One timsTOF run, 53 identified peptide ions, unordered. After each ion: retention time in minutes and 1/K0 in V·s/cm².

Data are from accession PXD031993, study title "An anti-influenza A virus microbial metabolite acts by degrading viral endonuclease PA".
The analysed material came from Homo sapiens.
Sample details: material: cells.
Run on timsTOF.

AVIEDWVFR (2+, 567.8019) RT 64.1 min; 1/K0 = 0.887
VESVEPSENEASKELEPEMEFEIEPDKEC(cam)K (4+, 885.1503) RT 51.4 min; 1/K0 = 1.069
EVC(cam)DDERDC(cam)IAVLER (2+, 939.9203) RT 35.9 min; 1/K0 = 1.146
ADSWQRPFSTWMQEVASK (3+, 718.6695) RT 70.5 min; 1/K0 = 0.887
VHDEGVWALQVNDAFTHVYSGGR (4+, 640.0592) RT 64.1 min; 1/K0 = 0.900
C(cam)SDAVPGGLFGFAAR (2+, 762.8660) RT 66.0 min; 1/K0 = 1.022
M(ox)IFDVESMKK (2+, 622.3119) RT 32.6 min; 1/K0 = 0.933
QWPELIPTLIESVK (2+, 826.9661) RT 86.2 min; 1/K0 = 1.077
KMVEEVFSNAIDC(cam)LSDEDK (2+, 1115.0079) RT 62.6 min; 1/K0 = 1.254
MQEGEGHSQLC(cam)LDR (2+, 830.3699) RT 17.2 min; 1/K0 = 1.050
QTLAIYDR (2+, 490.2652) RT 26.9 min; 1/K0 = 0.844
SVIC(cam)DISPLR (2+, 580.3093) RT 46.7 min; 1/K0 = 0.892
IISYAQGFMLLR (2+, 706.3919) RT 74.8 min; 1/K0 = 1.019
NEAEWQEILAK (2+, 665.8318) RT 54.1 min; 1/K0 = 0.970
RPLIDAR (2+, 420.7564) RT 10.3 min; 1/K0 = 0.793
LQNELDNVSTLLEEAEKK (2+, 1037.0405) RT 68.7 min; 1/K0 = 1.230
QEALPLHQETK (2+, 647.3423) RT 15.0 min; 1/K0 = 0.953
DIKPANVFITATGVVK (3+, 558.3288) RT 60.8 min; 1/K0 = 0.894
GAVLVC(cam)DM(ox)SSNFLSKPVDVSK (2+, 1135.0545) RT 48.1 min; 1/K0 = 1.301
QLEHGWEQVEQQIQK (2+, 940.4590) RT 39.2 min; 1/K0 = 1.128
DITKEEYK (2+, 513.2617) RT 8.6 min; 1/K0 = 0.872
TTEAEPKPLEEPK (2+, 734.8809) RT 13.3 min; 1/K0 = 1.052
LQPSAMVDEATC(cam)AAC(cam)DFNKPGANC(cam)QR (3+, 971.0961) RT 53.0 min; 1/K0 = 1.062
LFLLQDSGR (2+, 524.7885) RT 49.6 min; 1/K0 = 0.862
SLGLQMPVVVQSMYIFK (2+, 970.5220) RT 87.0 min; 1/K0 = 1.184
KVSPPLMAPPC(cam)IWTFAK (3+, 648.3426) RT 72.9 min; 1/K0 = 0.837
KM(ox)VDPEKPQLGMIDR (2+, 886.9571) RT 25.4 min; 1/K0 = 1.120
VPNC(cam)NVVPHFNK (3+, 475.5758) RT 26.9 min; 1/K0 = 0.810
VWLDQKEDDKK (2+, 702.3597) RT 11.8 min; 1/K0 = 0.994
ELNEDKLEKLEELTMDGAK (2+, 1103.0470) RT 55.2 min; 1/K0 = 1.262
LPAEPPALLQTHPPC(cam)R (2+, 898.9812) RT 43.0 min; 1/K0 = 1.195
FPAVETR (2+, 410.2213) RT 20.4 min; 1/K0 = 0.780
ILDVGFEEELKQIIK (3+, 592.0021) RT 78.8 min; 1/K0 = 0.883
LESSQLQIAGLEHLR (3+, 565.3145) RT 50.4 min; 1/K0 = 0.888
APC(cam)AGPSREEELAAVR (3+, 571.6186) RT 21.2 min; 1/K0 = 0.847
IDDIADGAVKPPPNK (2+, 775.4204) RT 22.9 min; 1/K0 = 1.040
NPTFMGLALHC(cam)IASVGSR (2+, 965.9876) RT 73.8 min; 1/K0 = 1.269
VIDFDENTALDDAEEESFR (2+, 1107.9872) RT 63.0 min; 1/K0 = 1.213
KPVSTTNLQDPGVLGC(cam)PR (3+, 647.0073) RT 31.6 min; 1/K0 = 0.856
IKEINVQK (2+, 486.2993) RT 9.3 min; 1/K0 = 0.852
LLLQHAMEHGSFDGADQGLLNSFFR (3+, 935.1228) RT 75.7 min; 1/K0 = 1.045
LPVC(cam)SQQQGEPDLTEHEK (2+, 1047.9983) RT 22.9 min; 1/K0 = 1.175
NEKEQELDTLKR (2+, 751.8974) RT 10.3 min; 1/K0 = 1.018
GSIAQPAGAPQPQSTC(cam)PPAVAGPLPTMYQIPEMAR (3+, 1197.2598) RT 74.8 min; 1/K0 = 1.120
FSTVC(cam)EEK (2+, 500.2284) RT 11.2 min; 1/K0 = 0.840
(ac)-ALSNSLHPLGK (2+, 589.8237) RT 20.2 min; 1/K0 = 0.913
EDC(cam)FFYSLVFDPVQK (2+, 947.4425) RT 83.9 min; 1/K0 = 1.161
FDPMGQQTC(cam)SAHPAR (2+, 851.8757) RT 17.5 min; 1/K0 = 1.087
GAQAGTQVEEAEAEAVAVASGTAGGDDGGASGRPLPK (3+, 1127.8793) RT 61.3 min; 1/K0 = 1.323
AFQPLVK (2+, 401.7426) RT 29.1 min; 1/K0 = 0.773
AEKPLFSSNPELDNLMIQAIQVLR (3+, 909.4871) RT 89.5 min; 1/K0 = 1.034
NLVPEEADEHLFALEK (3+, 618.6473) RT 56.6 min; 1/K0 = 0.915
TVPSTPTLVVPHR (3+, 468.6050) RT 35.5 min; 1/K0 = 0.815